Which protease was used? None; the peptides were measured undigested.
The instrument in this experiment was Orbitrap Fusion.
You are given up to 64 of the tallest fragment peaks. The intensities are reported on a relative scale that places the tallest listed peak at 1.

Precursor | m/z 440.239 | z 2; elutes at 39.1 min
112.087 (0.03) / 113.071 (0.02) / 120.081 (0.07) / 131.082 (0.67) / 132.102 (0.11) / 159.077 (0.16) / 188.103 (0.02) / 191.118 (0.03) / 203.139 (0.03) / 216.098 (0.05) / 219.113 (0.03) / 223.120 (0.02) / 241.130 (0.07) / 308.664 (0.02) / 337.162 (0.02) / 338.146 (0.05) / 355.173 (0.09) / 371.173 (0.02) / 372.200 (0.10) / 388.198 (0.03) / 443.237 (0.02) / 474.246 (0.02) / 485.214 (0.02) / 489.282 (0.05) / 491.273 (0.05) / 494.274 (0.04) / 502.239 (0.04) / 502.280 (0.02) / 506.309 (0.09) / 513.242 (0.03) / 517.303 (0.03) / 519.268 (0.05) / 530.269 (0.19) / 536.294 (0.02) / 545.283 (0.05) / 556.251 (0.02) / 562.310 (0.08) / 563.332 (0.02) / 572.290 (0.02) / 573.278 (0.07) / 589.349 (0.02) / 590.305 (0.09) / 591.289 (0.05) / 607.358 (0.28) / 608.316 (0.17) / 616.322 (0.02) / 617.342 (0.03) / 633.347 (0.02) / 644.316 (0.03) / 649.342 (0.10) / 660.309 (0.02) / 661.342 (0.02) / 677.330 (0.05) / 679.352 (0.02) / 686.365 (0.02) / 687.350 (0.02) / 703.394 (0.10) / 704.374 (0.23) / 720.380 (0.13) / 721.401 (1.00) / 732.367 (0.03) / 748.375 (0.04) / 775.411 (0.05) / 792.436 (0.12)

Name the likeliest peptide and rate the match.
SANTRFAL (prob. 99%)

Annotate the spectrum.
132.10,y1+
203.14,y2+
506.31,y4+
607.36,y5+
721.40,y6+
792.44,y7+
159.08,b2+
530.27,b5+
748.38,b7+
489.28,y4-NH3+
589.35,y5-H2O+
703.39,y6-H2O+
704.37,y6-NH3+
775.41,y7-NH3+
513.24,b5-NH3+
660.31,b6-NH3+
131.08,a2+
720.38,a7+
188.10,NT-CO internal
191.12,FA-CO internal
216.10,NT internal
219.11,FA internal
372.20,NTR internal
443.24,ANTR internal
519.27,NTRF internal
112.09,immonium R-NH3
120.08,immonium F

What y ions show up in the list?
y1, y2, y4, y5, y6 and y7.

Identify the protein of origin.
Leukocyte elastase inhibitor (SERPINB1, P30740), residues 6 to 13.